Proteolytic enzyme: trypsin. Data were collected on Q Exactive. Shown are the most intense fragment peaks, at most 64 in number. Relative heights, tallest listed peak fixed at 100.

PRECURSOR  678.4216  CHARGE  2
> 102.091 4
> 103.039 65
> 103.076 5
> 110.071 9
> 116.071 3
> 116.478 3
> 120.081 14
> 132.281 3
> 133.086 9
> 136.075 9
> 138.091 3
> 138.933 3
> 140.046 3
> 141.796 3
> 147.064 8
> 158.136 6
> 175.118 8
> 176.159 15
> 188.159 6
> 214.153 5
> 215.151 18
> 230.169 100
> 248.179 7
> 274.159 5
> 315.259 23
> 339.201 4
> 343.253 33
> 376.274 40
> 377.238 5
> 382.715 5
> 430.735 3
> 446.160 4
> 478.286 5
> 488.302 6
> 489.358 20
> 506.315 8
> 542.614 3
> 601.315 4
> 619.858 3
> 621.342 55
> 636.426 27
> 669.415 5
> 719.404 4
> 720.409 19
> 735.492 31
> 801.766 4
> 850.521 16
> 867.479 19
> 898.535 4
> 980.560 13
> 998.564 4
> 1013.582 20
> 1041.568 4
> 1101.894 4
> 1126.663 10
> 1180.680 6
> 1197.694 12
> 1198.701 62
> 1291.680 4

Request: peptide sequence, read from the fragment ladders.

Precursor record: m/z 678.4216 | charge 2+ | neutral mass 1354.829 Da.

With water plus a proton (19.018) as the starting point, the y ladder from the C-terminus reads:
y1 376.274: +357.256 = K(+229.16)
y2 489.358: +113.084 = L/I
y3 636.426: +147.068 = F
y4 735.492: +99.066 = V
y5 850.521: +115.029 = D
y6 1013.582: +163.061 = Y
Mass difference, last y ion to MH+: 342.25 = L/I with the terminal +229.16

Stepping through the b ions from the N-terminus, beginning from a proton (1.007):
b1 343.253: +342.246 = L/I with the terminal +229.16
b2 506.315: +163.062 = Y
b3 621.342: +115.027 = D
b4 720.409: +99.067 = V
b5 867.479: +147.070 = F
b6 980.560: +113.081 = L/I
Last b ion to MH+ minus water: 357.27 = K(+229.16)

Answer: the peptide is [+229.1629]-LYDVFLK[+229.1629], with calculated mass 1354.827 Da. Caveat: nothing in these steps tells L from I.

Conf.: 0.99
Peak assignments: immonium F = 120.08; immonium Y = 136.08; whole tag = 230.17; a1+ = 315.26; b1+ = 343.25; y1+ = 376.27; b2-H2O+ = 488.30; y2+ = 489.36; b2+ = 506.32; b3+ = 621.34; y3+ = 636.43; prec-H2O++ = 669.42; b4+ = 720.41; y4+ = 735.49; y5+ = 850.52; b5+ = 867.48; b6+ = 980.56; y6+ = 1013.58